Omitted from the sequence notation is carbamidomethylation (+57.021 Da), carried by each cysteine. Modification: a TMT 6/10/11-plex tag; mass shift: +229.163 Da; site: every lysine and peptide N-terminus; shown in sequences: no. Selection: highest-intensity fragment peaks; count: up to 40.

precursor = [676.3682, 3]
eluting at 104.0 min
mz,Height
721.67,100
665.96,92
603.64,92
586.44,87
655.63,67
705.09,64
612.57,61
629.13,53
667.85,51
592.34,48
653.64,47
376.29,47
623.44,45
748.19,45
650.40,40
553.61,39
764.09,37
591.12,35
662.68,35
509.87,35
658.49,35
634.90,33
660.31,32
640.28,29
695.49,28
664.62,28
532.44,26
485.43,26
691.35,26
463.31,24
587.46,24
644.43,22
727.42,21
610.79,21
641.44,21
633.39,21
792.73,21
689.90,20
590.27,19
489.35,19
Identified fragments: 376.29 [y1 +K] | 489.35 [y2 +L] | 586.44 [y3 +P] | 660.31 [y10^2] | 721.67 [b11^2] | 587.46 [y3+i]
Likeliest peptide: YISDGQCTSISPLK, highly likely
Modifications: only the fixed ones
Molecular formula: C83[13C]8H149N19[15N]2O28S
Error: +0.8 ppm
Matched intensity: 19%
Bond coverage: 4 of 13
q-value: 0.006
Protein: Sclerostin domain-containing protein 1 (SOSTDC1, Q6X4U4)
Protein positions: 83-96

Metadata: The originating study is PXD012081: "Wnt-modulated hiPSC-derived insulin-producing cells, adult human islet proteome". Sample species: Homo sapiens. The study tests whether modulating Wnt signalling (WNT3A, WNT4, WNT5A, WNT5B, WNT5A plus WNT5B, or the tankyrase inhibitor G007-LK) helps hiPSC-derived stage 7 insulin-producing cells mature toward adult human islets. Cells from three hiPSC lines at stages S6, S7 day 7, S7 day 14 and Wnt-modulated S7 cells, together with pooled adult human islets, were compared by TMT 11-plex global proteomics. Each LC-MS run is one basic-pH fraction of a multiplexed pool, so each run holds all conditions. Conditions of this sample: run type: fraction series; material: hiPSC-derived pancreatic endocrine cells and adult pancreatic islets (mixed in TMT pool); extract: basic pH reversed-phase peptide fraction. Proteins were proteolysed with trypsin. Recorded with CID fragmentation (instrument: Orbitrap Fusion). Fragment m/z values are accurate only to about 0.5.